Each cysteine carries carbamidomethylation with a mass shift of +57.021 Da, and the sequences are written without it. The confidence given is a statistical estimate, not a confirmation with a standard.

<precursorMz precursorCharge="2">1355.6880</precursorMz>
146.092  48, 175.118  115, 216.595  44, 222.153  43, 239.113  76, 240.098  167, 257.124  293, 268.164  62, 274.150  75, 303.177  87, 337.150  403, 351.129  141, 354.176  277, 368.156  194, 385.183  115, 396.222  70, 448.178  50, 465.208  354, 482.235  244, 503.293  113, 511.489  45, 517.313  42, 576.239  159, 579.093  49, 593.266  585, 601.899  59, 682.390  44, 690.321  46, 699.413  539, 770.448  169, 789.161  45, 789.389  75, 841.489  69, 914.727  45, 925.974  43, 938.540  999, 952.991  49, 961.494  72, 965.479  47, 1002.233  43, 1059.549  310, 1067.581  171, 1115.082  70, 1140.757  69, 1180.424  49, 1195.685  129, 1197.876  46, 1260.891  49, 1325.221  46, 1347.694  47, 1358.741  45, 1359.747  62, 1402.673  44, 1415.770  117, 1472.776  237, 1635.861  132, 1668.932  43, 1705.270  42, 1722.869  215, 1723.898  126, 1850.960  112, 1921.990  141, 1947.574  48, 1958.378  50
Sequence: [Gln->pyro-Glu]-QPQQQPVAQSYGGYKEPAAPVSIQR [0.99]
Formula: C120H184N34O38
Theoretical neutral mass: 2709.3511 Da
Intensity explained: 77%
Stretches of unproven order: Q1-Q3, P20-V21, S22-I23
Interpreted peaks: 175.118: y1; 257.124: int QQ; 268.164: int PVA; 303.177: y2; 337.150: b3; 354.176: int PQQ; 385.183: int QQQ; 396.222: int QPVA; 448.178: b4-NH3; 465.208: b4; 482.235: int PQQQ; 503.293: y4; 576.239: b5-NH3; 593.266: b5; 682.390: y6-NH3; 690.321: b6; 699.413: y6; 770.448: y7; 789.389: b7; 841.489: y8; 925.974: y17²⁺; 938.540: y9; 961.494: y18²⁺; 1059.549: y20²⁺; 1067.581: y10; 1195.685: y11; 1358.741: y12; 1359.747: y12 iso1; 1415.770: y13; 1472.776: y14; 1635.861: y15; 1722.869: y16; 1850.960: y17; 1921.990: y18

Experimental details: organism=Homo sapiens. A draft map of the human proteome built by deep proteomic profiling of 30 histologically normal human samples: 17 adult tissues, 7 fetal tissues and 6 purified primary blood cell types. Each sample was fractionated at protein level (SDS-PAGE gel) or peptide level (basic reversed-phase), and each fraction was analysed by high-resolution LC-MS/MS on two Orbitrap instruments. The sample: clinical group: histologically normal; time: fetal; material: ovary; extract: basic reversed-phase peptide fractionation; method: basic reversed-phase fractionation, LTQ Orbitrap Elite; fraction: 01. Fragmentation = HCD.